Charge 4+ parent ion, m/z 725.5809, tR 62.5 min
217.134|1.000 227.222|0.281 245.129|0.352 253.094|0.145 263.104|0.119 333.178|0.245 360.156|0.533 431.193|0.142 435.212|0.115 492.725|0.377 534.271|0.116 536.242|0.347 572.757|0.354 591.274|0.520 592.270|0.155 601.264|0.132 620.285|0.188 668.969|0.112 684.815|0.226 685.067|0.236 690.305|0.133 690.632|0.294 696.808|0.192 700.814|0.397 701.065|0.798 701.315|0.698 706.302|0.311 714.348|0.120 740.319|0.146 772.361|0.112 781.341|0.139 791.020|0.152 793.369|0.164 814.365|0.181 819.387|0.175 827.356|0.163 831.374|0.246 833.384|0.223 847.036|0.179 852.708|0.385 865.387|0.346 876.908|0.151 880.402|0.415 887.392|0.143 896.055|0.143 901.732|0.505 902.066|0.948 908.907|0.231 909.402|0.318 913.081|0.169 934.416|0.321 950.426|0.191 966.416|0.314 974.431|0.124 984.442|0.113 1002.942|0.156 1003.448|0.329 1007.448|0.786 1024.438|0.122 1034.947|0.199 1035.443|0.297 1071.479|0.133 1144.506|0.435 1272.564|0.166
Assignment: VPFDASTLHDSPAM(ox)AAQHGMIDSGNGEK
Confidence: almost certain, 99%
Modified residues: oxidation on M14; Chemical formula: C121H187N35O44S2; Calculated monoisotopic mass: 2898.2913 Da; Error: +1.1 ppm; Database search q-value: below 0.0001; Taxon: Danio rerio; Precursor neutral mass: 2898.294 Da
Peak labels:
333.18	y(3)+
360.16	PFD internal
431.19	PFDA internal
572.76	y(11)++
591.27	y(6)+
690.31	y(20)+++
700.81	y(27)++++
701.07	y(27)++++ isotope
701.32	y(27)++++ 2nd isotope
706.30	y(7)+
781.34	y(15)++
819.39	y(8)+
833.38	y(17)-CH4SO++
852.71	y(25)+++
865.39	y(17)++
876.91	y(18)-CH4SO++
901.73	y(26)+++
902.07	y(26)+++ isotope
908.91	y(18)++
909.40	y(18)++ isotope
934.42	y(19)-CH4SO++
950.43	y(9)+
966.42	y(19)++
1002.94	y(20)-CH4SO++
1003.45	y(20)-CH4SO++ isotope
1007.45	y(10)+
1034.95	y(20)++
1035.44	y(20)++ isotope
1144.51	y(11)+
1272.56	y(12)+

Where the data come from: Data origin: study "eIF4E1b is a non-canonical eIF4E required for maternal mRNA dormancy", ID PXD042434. Taxon: Danio rerio. The digestion used trypsin. Fragmented by HCD.